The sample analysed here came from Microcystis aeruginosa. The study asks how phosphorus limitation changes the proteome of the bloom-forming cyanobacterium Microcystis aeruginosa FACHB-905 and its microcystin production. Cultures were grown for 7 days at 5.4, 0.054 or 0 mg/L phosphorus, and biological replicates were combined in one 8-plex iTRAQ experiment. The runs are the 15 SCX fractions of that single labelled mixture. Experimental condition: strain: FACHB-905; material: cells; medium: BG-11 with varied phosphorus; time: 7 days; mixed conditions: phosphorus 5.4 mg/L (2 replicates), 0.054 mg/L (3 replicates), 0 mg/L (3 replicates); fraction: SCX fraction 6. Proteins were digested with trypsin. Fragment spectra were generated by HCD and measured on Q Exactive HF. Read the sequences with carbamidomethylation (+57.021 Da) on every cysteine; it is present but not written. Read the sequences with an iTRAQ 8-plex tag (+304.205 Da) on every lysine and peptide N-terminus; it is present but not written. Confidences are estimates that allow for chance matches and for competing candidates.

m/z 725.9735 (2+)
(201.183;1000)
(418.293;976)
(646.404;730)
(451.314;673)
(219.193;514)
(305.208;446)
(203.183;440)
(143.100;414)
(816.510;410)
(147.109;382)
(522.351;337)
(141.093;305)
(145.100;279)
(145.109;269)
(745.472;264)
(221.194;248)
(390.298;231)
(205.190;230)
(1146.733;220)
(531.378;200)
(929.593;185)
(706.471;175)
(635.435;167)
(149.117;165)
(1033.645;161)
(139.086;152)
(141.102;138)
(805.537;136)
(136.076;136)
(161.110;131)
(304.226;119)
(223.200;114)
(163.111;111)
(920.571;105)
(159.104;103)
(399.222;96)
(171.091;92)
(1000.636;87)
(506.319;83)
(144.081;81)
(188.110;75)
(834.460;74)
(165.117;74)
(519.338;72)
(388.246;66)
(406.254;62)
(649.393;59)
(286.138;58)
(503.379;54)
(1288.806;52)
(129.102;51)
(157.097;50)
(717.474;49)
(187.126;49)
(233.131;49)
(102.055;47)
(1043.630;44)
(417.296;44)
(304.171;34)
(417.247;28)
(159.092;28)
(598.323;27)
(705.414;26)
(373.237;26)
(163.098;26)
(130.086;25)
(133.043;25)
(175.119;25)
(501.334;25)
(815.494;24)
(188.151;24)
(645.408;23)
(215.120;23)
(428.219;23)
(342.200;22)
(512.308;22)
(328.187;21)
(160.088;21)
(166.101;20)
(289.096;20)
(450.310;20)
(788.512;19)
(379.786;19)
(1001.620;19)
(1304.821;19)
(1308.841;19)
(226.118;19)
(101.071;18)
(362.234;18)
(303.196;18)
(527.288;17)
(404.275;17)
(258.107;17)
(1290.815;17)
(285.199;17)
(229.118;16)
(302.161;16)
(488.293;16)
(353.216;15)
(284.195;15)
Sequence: ILDVALAK (99%)
Theoretical neutral mass: 1449.9380 Da
Precursor mass error: -3.8 ppm
Explained intensity: 43%
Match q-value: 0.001
Source protein: Porphobilinogen deaminase (hemC, B0JSD2)
Taxon: Microcystis aeruginosa
Order not fixed by the main ion series: none
Peaks accounted for: 418.29 (b1); 646.40 (b3); 451.31 (y1); 305.21 (tag ion); 816.51 (b5); 522.35 (y2); 745.47 (b4); 390.30 (a1); 531.38 (b2); 929.59 (b6); 706.47 (y4); 635.44 (y3); 1033.65 (y7); 805.54 (y5); 920.57 (y6); 399.22 (internal-LDVA); 1000.64 (b7); 286.14 (internal-DVA); 503.38 (a2); 717.47 (a4); 328.19 (internal-LDV); 788.51 (y5-NH3); 284.20 (internal-VAL)